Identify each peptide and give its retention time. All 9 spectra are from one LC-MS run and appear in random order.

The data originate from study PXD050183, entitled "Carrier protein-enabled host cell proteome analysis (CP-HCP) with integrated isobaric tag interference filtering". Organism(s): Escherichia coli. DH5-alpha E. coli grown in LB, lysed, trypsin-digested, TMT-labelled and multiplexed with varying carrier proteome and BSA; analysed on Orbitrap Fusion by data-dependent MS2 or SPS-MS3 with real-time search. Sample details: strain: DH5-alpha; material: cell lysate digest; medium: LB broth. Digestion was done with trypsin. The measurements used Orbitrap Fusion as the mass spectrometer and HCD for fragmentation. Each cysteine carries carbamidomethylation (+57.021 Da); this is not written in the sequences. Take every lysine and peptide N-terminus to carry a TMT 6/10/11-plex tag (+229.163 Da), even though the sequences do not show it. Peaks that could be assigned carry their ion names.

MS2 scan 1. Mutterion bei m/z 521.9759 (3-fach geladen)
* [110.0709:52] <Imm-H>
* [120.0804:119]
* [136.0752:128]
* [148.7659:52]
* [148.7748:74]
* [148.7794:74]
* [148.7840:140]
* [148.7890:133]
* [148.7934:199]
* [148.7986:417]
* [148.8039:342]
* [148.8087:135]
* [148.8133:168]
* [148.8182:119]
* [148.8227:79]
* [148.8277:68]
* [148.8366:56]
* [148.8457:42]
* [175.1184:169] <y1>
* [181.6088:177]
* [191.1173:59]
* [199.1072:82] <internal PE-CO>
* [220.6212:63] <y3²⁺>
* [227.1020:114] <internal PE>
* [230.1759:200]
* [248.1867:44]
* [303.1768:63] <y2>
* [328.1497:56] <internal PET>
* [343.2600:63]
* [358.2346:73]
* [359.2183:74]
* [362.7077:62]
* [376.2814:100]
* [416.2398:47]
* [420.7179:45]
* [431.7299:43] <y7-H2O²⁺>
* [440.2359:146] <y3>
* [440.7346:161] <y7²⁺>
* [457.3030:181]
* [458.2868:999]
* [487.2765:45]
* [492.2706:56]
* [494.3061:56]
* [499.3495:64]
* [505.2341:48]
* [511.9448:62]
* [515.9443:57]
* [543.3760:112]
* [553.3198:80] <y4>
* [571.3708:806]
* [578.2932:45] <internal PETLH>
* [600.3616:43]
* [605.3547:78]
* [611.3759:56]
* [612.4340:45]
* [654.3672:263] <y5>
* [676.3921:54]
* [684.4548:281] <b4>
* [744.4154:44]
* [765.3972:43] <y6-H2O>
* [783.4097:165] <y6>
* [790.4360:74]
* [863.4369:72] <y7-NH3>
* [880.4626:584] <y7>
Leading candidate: LDIIPETLHQR (0.99)
Recorded at 45.4 min

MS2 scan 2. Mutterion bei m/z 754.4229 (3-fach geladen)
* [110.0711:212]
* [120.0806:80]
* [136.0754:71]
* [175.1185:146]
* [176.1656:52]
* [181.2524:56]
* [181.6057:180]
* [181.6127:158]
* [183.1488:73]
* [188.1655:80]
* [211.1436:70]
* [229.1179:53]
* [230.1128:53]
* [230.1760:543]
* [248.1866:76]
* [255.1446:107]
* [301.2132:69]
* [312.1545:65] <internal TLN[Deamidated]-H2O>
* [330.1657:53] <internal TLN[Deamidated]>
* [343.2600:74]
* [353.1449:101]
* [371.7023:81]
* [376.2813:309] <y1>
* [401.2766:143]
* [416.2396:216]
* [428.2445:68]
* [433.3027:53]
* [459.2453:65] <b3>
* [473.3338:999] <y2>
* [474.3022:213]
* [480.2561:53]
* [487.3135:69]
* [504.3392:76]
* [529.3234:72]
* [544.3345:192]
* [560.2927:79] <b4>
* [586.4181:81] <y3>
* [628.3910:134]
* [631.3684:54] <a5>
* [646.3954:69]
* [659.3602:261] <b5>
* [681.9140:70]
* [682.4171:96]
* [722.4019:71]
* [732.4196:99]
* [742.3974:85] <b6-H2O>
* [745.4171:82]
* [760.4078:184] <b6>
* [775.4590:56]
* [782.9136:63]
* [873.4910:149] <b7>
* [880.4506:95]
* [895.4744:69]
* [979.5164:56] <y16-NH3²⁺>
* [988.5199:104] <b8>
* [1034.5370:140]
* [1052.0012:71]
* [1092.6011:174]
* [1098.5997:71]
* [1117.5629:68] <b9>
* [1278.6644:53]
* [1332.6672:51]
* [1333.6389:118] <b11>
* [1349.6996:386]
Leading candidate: GGDTVTLN[Deamidated]ETDLTQIPK (0.98)
Recorded at 68.8 min

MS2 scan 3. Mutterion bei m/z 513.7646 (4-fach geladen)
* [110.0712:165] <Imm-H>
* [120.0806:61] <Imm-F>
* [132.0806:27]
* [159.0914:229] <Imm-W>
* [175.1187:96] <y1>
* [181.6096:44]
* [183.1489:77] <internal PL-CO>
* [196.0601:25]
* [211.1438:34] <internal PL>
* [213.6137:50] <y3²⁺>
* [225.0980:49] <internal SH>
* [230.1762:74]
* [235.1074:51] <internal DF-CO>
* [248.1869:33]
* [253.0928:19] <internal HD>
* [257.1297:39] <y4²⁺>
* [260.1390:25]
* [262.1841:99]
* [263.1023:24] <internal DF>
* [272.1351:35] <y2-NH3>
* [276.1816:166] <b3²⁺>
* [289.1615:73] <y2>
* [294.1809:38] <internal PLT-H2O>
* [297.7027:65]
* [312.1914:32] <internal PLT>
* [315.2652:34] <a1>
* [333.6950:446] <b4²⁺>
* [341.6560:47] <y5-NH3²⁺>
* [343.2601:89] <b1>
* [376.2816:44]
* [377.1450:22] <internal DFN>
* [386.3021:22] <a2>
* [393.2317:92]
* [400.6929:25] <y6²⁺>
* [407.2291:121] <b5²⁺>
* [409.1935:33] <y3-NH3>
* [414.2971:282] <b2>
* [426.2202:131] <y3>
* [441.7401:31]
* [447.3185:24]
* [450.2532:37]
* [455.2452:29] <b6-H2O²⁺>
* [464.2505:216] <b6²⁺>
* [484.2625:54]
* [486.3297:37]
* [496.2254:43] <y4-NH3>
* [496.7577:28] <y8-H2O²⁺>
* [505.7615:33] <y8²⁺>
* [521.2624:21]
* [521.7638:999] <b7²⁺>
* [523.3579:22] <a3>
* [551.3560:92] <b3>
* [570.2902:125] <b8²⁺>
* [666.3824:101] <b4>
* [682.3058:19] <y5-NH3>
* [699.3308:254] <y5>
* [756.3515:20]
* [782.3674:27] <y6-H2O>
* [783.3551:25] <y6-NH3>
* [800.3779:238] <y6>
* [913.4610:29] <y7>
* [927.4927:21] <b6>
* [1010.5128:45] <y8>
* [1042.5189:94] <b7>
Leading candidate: IAHDFNDPLTWSHNR (0.99)
Recorded at 23.8 min

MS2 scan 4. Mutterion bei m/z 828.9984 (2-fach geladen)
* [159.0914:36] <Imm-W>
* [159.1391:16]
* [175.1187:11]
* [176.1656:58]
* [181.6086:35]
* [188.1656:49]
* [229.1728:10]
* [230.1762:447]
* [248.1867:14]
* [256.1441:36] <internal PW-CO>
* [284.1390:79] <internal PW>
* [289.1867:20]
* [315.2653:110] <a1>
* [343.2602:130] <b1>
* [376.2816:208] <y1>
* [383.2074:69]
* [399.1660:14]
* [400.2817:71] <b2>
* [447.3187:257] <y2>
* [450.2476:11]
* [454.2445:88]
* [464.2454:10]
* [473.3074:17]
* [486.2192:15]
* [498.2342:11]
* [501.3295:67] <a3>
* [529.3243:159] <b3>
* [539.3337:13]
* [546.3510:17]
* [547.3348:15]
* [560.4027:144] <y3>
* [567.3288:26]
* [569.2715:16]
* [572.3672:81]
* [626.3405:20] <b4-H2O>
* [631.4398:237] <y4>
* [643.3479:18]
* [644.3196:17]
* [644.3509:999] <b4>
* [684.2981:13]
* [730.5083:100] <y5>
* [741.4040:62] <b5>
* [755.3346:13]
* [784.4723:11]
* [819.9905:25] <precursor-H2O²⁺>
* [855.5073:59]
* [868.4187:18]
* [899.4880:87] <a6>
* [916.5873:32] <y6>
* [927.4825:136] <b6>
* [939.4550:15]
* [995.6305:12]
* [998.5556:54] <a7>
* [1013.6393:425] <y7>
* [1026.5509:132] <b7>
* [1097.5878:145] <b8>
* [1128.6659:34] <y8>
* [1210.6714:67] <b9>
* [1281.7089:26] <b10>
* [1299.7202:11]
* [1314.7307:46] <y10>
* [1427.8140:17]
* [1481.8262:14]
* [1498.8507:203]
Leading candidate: LGEDPWVAIAK (0.99)
Recorded at 86.0 min

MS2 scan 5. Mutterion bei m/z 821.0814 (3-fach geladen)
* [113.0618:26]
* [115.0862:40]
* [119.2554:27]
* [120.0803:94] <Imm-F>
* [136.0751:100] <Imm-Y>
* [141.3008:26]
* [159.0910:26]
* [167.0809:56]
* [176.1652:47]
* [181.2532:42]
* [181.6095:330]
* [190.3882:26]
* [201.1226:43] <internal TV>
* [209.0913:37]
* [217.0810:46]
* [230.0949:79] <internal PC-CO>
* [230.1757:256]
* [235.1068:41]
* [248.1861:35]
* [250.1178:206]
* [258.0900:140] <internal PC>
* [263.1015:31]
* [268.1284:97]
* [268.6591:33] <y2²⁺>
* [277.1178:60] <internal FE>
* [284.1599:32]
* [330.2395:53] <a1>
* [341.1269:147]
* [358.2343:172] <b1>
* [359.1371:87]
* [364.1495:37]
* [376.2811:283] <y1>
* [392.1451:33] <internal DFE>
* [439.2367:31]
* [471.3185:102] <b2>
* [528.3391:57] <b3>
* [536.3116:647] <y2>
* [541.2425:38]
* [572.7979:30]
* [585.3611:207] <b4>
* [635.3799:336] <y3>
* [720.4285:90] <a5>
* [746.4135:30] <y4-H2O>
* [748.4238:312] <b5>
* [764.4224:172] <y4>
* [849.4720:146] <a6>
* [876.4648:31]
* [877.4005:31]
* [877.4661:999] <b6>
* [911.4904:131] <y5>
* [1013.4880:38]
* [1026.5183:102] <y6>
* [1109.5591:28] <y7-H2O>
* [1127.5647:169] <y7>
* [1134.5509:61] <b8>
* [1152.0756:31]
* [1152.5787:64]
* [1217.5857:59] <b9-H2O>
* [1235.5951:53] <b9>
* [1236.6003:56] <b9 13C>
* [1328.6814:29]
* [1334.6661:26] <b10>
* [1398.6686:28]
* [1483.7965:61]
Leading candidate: QIGGYEPCTVTDFEVCK (0.99)
Recorded at 65.9 min

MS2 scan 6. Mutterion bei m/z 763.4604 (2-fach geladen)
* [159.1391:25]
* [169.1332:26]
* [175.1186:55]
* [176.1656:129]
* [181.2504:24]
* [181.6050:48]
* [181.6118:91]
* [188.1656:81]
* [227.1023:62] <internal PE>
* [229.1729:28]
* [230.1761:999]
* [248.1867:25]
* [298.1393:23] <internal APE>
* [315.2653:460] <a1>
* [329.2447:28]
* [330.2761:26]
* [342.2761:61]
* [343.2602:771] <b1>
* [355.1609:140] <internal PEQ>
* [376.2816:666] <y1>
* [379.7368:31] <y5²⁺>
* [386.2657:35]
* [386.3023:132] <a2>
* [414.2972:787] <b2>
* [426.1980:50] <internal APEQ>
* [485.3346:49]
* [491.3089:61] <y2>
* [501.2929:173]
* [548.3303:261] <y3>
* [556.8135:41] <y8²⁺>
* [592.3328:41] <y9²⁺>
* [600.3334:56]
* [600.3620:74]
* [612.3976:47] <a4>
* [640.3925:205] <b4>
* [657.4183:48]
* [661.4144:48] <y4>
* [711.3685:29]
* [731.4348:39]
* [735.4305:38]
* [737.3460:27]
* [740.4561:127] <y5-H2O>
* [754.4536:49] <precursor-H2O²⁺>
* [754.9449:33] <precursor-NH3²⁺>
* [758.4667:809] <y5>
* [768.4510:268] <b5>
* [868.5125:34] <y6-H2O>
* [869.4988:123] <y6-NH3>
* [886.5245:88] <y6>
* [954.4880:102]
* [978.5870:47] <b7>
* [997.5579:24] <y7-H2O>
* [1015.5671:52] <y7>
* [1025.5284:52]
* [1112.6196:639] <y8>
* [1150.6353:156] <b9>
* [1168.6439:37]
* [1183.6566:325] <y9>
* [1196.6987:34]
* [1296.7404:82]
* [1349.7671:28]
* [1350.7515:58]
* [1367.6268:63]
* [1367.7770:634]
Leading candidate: IAPEQPLGDK (0.99)
Recorded at 16.1 min

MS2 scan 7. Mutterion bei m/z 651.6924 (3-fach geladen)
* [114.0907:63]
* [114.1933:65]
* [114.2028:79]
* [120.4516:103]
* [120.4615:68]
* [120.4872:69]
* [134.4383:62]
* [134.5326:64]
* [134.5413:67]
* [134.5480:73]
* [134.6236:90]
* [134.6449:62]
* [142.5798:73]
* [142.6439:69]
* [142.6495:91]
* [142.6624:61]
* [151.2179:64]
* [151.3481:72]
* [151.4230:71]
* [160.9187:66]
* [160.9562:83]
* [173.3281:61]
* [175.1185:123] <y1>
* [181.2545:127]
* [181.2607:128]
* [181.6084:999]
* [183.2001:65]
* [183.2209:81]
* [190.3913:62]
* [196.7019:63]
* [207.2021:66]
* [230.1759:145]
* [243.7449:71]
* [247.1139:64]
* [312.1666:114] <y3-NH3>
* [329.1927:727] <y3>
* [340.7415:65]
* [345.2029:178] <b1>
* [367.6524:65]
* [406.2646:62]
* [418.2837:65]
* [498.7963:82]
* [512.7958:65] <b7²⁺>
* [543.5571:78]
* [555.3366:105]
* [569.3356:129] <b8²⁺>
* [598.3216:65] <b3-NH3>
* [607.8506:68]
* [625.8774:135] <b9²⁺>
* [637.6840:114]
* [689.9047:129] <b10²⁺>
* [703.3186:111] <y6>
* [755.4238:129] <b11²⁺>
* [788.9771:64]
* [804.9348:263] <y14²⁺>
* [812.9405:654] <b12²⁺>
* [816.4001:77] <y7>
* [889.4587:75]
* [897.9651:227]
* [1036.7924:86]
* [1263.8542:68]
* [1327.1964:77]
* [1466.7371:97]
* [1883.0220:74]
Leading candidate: DNRPLAQLLQMDGPR (0.99)
Recorded at 53.1 min

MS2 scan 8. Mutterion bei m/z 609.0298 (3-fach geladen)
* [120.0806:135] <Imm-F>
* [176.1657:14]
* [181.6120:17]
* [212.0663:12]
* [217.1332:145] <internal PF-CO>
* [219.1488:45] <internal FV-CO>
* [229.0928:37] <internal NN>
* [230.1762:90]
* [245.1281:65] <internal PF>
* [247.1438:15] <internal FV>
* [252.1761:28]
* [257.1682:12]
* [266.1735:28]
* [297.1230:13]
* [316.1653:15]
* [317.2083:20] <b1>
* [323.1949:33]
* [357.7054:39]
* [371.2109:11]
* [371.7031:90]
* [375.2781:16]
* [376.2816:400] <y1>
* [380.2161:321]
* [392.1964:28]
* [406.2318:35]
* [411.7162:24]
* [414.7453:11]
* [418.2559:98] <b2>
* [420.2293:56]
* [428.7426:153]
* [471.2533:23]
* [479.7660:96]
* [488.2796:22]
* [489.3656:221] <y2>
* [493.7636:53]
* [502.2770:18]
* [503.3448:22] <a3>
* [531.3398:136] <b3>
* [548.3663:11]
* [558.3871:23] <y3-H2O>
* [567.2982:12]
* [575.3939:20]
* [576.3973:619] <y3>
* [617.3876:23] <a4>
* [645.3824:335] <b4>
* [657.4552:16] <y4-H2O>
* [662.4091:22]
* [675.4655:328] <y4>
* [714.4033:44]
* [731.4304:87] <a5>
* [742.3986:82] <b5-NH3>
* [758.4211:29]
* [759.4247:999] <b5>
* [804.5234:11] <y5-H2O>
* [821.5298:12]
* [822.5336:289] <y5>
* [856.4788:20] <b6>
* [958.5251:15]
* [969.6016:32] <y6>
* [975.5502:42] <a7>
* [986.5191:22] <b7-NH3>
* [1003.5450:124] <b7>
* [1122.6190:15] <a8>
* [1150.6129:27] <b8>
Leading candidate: STLNNPFFVSLK (0.99)
Recorded at 87.0 min

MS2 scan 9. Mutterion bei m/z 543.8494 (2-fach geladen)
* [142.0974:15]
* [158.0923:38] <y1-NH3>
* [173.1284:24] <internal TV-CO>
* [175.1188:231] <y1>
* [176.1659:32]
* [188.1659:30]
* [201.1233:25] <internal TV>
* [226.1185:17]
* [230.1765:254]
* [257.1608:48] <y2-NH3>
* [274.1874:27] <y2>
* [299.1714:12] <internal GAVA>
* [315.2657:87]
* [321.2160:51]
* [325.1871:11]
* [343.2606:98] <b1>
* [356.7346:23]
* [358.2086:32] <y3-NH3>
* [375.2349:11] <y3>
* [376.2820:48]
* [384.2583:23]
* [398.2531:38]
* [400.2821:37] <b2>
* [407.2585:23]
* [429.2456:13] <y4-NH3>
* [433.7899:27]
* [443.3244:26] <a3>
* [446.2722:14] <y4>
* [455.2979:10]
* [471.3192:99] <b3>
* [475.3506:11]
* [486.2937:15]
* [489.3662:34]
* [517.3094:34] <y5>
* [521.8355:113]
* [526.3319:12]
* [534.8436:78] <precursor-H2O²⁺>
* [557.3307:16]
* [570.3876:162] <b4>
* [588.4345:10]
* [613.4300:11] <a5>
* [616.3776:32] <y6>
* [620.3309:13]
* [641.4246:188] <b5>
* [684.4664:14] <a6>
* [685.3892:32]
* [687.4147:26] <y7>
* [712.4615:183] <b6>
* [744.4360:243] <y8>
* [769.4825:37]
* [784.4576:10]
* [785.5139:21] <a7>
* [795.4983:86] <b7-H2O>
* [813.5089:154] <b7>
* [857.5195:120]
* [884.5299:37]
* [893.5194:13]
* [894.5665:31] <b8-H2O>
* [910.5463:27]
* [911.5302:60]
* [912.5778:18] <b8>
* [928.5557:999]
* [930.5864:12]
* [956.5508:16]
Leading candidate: LGAVAATVR (0.99)
Recorded at 12.8 min